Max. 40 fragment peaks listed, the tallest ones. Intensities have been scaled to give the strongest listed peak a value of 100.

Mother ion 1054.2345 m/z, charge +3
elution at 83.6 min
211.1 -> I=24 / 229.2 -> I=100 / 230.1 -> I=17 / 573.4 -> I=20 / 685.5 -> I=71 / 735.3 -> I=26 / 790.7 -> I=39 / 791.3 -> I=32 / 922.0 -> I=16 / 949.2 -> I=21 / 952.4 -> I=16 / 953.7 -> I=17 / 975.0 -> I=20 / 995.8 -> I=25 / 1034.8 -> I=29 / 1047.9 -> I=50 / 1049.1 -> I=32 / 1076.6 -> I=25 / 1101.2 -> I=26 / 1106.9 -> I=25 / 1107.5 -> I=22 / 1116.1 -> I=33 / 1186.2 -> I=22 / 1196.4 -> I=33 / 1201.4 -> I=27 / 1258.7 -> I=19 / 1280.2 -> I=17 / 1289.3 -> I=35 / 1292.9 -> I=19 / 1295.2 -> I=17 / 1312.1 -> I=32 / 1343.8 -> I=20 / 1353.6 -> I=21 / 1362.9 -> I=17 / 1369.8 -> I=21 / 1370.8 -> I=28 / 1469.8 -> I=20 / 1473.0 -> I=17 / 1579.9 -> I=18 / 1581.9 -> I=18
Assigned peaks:
* 1369.8 = y12
* 685.5 = y12^2
* 1579.9 = y14
* 790.7 = y14^2
* 952.4 = y17^2
* 573.4 = b10^2
* 1258.7 = b11
* 735.3 = b13^2
* 1581.9 = b14
* 791.3 = b14^2
* 995.8 = b18^2
* 1201.4 = b22^2
ID: LTQDSRMESPIPILPLPTPDAETEKLIR
Match probability: 90%
PTMs: none | Elemental formula: C139H234N36O45S | Theoretical neutral mass: 3159.6850 Da | Intensity explained: 31% | Cleavages seen: 7 of 27 | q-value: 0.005 | Residues the ladder does not order: L1-P10, P12-I13, P15-L16, P17-T18, P19-E22, T23-R28

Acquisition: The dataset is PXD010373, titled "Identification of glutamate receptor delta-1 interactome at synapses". The sample comes from Mus musculus. Conditions of this sample: strain: Swiss; material: brain synaptic membrane fraction; time: postnatal day 15; extract: immunoprecipitation, on-bead tryptic digest. The proteins had been digested by trypsin. Acquired on Orbitrap Fusion Lumos with HCD. Fragment tolerance: 0.5 m/z.